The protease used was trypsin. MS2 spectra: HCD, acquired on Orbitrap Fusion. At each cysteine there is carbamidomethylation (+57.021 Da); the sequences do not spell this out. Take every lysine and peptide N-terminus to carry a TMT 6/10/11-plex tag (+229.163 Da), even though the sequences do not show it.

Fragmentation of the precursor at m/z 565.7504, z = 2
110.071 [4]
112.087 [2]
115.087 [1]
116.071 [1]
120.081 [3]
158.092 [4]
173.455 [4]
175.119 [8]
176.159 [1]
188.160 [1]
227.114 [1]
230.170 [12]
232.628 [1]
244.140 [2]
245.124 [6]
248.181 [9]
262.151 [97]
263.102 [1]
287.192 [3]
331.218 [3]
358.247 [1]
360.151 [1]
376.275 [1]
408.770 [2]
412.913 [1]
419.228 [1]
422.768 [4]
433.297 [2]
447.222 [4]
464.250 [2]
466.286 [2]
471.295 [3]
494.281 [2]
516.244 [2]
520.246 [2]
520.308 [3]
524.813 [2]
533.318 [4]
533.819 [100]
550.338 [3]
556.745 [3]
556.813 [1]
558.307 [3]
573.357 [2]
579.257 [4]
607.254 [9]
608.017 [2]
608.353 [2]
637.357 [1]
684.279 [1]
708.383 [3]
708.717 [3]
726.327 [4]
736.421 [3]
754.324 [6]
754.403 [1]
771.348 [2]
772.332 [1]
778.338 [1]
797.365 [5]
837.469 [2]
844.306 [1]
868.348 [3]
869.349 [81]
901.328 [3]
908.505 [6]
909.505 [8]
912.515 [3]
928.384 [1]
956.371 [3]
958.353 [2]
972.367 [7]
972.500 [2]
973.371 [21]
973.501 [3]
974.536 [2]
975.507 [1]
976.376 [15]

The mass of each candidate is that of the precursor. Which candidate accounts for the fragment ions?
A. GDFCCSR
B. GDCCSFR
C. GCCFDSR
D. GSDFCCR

Choice C (GCCFDSR). Totals of matched b and y ions: 6 for A, 4 for B, 9 for C and 4 for D.

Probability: 0.99
Ion assignments:
- 112.087: imm. R-NH3
- 120.081: imm. F
- 158.092: y(1)-NH3
- 175.119: y(1)
- 230.170: intact tag
- 244.140: y(2)-H2O
- 245.124: y(2)-NH3
- 262.151: y(2)
- 263.102: internal FD
- 287.192: b(1)
- 360.151: y(3)-NH3
- 419.228: a(2)
- 447.222: b(2)
- 556.745: precursor-H2O 2+
- 579.257: a(3)
- 607.254: b(3)
- 684.279: y(5)
- 726.327: a(4)
- 754.324: b(4)
- 844.306: y(6)
- 869.349: b(5)